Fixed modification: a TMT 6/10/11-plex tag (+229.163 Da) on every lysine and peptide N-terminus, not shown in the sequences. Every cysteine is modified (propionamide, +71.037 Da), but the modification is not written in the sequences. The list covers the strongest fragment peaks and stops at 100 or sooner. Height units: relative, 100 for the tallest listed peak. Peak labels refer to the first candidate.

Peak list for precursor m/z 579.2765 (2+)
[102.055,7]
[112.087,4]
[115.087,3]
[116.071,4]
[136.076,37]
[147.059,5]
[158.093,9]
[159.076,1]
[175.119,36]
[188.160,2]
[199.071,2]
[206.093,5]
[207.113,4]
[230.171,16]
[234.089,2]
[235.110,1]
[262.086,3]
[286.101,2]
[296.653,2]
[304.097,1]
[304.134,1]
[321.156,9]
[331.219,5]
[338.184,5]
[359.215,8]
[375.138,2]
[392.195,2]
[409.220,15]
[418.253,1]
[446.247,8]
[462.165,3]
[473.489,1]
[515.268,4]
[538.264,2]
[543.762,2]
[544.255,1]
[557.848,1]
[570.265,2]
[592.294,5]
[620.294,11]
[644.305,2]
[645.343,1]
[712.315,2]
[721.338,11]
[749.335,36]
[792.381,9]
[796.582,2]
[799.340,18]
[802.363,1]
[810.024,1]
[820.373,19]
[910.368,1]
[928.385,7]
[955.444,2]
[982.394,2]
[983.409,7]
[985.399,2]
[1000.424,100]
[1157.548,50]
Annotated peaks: 1157.55: parent; 136.08: immonium Y; 175.12: y1; 749.34: b4; 820.37: b5; 799.34: y6; 230.17: whole tag; 409.22: y3; 620.29: b3; 721.34: a4; 321.16: y2-NH3; 158.09: y1-NH3; 792.38: a5; 446.25: b2; 359.22: b1; 102.06: immonium E; 331.22: a1; 592.29: a3; 338.18: y2; 112.09: immonium R-NH3; 207.11: int. AY-CO; 262.09: int. SC; 462.17: int. SCEA; 712.32: y5; 538.26: y4; 392.20: y3-NH3; 375.14: int. CEA; 304.10: int. CE; 418.25: a2; 235.11: int. AY; 802.36: b5-H2O
Match: ESCEAYR
Confidence: 99%
Calculated mass: 1156.5386 Da | From protein: Contactin-associated protein 1 (Cntnap1, O54991) | Organism: Mus musculus | Order not shown by the fragments: none

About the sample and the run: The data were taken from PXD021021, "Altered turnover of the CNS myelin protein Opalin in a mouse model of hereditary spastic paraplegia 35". Species: Mus musculus. The sample: material: brain myelin; mixed conditions: wild type and FA2H knockout at 6, 13 and 17 months. Digestion was done with trypsin. The experiment used LTQ Orbitrap Velos as its mass spectrometer. Multiply charged fragments may be listed at their singly charged m/z, since the data were charge-deconvoluted.